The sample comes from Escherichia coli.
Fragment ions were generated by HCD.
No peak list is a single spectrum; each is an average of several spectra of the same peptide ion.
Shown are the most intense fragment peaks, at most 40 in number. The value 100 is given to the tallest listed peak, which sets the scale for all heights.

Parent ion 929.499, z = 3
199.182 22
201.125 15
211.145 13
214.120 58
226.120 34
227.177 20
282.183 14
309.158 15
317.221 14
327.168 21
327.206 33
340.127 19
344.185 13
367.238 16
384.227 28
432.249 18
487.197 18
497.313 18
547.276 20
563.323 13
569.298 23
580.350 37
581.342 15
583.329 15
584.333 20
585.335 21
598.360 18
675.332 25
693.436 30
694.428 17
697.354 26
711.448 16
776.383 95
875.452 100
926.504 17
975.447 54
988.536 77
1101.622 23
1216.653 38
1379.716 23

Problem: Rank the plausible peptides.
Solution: NVLGLTLPQTLEQYDIIVTQDDAVK
P(correct): 99%

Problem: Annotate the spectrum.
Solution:
y8: 875.452
y7: 776.383
y9: 988.536
b2: 214.120
y11: 1216.653
b6-H2O: 580.350
int(PQ): 226.120
b3: 327.206
b7-H2O: 693.436
b4: 384.227
int(PQTLEQ): 697.354
y6: 675.332
y10: 1101.622
int(PQTLE): 569.298
y12: 1379.716
int(II-CO): 199.182
int(PQT): 327.168
int(II): 227.177
y5: 547.276
y4: 432.249
b6: 598.360
b5: 497.313
b7-H2O M+1: 694.428
b7: 711.448
int(PQT-H2O): 309.158
int(VT): 201.125
y3: 317.221
int(LP): 211.145
int(TLE): 344.185

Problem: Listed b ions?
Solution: b2, b3, b4, b5, b6 and b7.

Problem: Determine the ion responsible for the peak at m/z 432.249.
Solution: The ion y4 accounts for m/z 432.249: the last 4 residues (DAVK), charge 1+.

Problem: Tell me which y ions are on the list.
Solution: y3, y4, y5, y6, y7, y8, y9, y10, y11 and y12.

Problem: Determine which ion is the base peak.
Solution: The m/z 875.452 peak is y8, meaning the last 8 residues (VTQDDAVK), charge 1+.